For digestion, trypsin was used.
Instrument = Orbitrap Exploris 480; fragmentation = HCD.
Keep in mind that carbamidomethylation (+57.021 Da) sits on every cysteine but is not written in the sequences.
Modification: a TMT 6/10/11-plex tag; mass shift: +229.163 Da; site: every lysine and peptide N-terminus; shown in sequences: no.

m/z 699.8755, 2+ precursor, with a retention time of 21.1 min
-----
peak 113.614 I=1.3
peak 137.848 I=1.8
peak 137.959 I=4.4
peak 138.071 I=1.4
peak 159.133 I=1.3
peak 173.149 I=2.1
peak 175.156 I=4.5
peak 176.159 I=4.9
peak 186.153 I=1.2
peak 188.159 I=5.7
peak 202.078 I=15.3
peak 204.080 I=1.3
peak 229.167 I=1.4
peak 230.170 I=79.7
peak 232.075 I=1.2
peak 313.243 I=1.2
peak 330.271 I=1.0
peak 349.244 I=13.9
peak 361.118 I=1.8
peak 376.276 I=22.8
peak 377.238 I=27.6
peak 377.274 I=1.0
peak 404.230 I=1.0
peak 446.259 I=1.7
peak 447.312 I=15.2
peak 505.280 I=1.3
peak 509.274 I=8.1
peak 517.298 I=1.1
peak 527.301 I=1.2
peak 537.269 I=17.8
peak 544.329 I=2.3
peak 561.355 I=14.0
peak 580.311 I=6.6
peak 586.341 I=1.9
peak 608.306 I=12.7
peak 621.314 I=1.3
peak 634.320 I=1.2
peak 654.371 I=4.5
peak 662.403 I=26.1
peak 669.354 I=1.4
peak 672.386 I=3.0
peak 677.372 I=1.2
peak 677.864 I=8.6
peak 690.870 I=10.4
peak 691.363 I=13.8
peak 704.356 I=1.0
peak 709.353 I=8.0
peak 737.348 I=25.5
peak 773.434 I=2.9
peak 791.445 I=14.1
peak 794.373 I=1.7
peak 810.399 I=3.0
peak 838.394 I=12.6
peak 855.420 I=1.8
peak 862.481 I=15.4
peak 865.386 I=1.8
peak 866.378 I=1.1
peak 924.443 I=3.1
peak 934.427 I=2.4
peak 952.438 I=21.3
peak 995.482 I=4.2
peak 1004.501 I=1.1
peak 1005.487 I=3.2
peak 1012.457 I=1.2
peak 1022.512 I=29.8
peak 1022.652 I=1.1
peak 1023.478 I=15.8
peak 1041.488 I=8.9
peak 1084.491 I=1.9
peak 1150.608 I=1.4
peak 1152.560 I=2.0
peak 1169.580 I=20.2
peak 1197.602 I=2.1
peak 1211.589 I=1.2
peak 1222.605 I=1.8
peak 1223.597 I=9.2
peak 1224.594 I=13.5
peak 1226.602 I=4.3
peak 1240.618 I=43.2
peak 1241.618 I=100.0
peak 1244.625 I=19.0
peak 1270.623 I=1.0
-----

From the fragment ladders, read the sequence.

Converting the precursor at m/z 699.8755 (2+) to neutral mass gives 1397.736 Da.

With water plus a proton (19.018) as the starting point, the y ladder from the C-terminus reads:
y1 376.276: +357.258 = K(+229.16)
y2 447.312: +71.036 = A
y3 561.355: +114.043 = N
y4 662.403: +101.048 = T
y5 791.445: +129.042 = E
y6 862.481: +71.036 = A
y7 1022.512: +160.031 = C(+57.02)
MH+ - last y ion: 376.23 = F with the terminal +229.16

Start at 1.007 (a proton) and follow the b series from the N-terminus:
b1 377.238: +376.231 = F with the terminal +229.16
b2 537.269: +160.031 = C(+57.02)
b3 608.306: +71.037 = A
b4 737.348: +129.042 = E
b5 838.394: +101.046 = T
b6 952.438: +114.044 = N
b7 1023.478: +71.040 = A
Beyond the last b ion, up to the whole peptide (MH+, less water): 357.26 = K(+229.16)

The peptide matched here is FCAETNAK; its mass is calculated as 1397.738 Da.

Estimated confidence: confident, 99%
Peaks accounted for: int(CA-CO) 204.08, tag ion 230.17, int(CA) 232.08, a1+ 349.24, int(CAE) 361.12, y1+ 376.28, b1+ 377.24, y2+ 447.31, a2+ 509.27, b2+ 537.27, y3-NH3+ 544.33, y3+ 561.36, a3+ 580.31, b3+ 608.31, y4+ 662.40, parent-H2O++ 690.87, parent-NH3++ 691.36, a4+ 709.35, b4+ 737.35, y5-H2O+ 773.43, y5+ 791.45, a5+ 810.40, b5+ 838.39, y6+ 862.48, a6+ 924.44, b6-H2O+ 934.43, b6+ 952.44, a7+ 995.48, y7-H2O+ 1004.50, y7-NH3+ 1005.49, y7+ 1022.51, b7+ 1023.48